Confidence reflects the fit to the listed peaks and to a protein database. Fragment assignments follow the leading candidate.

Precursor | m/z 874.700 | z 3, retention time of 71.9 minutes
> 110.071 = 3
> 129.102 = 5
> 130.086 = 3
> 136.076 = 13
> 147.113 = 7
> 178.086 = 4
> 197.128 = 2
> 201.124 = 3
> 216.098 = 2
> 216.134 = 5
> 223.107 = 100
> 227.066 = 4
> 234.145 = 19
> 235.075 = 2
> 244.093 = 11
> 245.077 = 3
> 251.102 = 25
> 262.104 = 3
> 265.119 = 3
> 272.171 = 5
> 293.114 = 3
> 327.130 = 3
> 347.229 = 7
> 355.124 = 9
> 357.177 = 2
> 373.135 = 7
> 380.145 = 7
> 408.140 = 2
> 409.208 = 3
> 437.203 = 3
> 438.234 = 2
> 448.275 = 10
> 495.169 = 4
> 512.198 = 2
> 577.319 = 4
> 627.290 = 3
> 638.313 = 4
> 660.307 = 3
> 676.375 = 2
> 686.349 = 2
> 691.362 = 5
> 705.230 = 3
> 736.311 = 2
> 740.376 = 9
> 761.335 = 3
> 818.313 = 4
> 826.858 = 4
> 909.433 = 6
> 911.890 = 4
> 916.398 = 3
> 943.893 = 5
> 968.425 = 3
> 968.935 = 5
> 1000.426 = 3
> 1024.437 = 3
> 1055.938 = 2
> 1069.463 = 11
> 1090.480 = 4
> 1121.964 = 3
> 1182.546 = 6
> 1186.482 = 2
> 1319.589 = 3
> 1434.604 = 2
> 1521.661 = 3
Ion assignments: 223.107: a2, 251.102: b2, 234.145: y2, 136.076: Y immonium, 1069.463: y9, 244.093: int DQ, 448.275: y4, 355.124: int EDQ-H2O, 380.145: b3, 147.113: y1, 347.229: y3, 373.135: int EDQ, 1182.546: y10, 909.433: y8, 216.134: y2-H2O, 129.102: y1-H2O, 691.362: y6, 943.893: y16(2+), 227.066: int ED-H2O, 577.319: y5, 911.890: y16-CH4SO(2+), 495.169: b4, 826.858: y14(2+), 761.335: y13(2+), 293.114: int YE, 1521.661: y13, 1000.426: y17(2+), 130.086: y1-NH3, 265.119: int YE-CO, 1121.964: y19(2+), 110.071: H immonium, 245.077: int ED, 201.124: int LS, 660.307: y11(2+), 736.311: b6, 1055.938: y18-NH3(2+), 408.140: int YED, 216.098: int DQ-CO, 235.075: int SM[+15.9949], 357.177: int DQL
Top hit: SYEDQLSM[+15.9949]MSDHLC[+57.0215]SMNETLSK
Estimated confidence: good, 90%
Lower-ranked matches: SYEDQLSMM[+15.9949]SDHLC[+57.0215]SMNETLSK [speculative, 10%]
PTMs: oxidation on M8 and carbamidomethylation on C14; Elemental formula: C105H168N28O42S4; Explained intensity: 80%; Source protein: Protein phosphatase 1 regulatory subunit 21 (PPP1R21, Q6ZMI0); Stretches of unproven order: S1-Y2, S7-M8, S10-D11, S15-M16

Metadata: The sample was sourced from Homo sapiens. Experimental condition: clinical group: histologically normal; time: adult; material: testis; extract: basic reversed-phase peptide fractionation; method: basic reversed-phase fractionation, LTQ Orbitrap Elite; fraction: 18. Protease used: trypsin. MS/MS fragmentation: HCD.